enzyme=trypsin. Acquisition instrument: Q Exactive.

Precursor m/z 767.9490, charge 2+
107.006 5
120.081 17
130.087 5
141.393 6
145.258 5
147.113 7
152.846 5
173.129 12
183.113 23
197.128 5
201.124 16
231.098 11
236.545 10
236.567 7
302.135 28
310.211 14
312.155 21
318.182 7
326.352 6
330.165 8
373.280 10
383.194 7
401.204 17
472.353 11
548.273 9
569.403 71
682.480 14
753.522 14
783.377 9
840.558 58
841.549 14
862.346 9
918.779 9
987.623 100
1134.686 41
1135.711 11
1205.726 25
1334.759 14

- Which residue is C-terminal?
  That is lysine (K).

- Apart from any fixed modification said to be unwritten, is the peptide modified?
  No modifications to list.

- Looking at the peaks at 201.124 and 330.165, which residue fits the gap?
  The gap amounts to 129.041; the matching residue is glutamate (E) at residue mass 129.043.

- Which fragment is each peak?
  147.113 y1 +K | 373.280 y3 +LL | 472.353 y4 +V | 569.403 y5 +P | 682.480 y6 +L | 753.522 y7 +A | 840.558 y8 +S | 987.623 y9 +F | 1134.686 y10 +F | 1205.726 y11 +A | 1334.759 y12 +E | 201.124 b2 +VT | 330.165 b3 +E | 401.204 b4 +A | 548.273 b5 +F | 130.087 y1-17 | 183.113 b2-18 | 312.155 b3-18 | 383.194 b4-18 | 173.129 a2 | 197.128 internal-PV | 231.098 internal-TE | 302.135 internal-TEA | 310.211 internal-LPV | 120.081 F immonium

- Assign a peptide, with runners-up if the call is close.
  VTEAFFSALPVLLK
Confidence in the match: 99%

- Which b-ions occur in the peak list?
  b2, b3, b4 and b5.

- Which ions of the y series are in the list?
  y1, y3, y4, y5, y6, y7, y8, y9, y10, y11 and y12.

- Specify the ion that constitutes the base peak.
  It is y9 at m/z 987.623: the last 9 residues (FSALPVLLK), charge 1+.

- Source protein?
  Periplasmic protein (ydgA, A0A0F6B160, Salmonella typhimurium), residues 338 to 351; the same sequence is also encoded elsewhere (other genes: 45).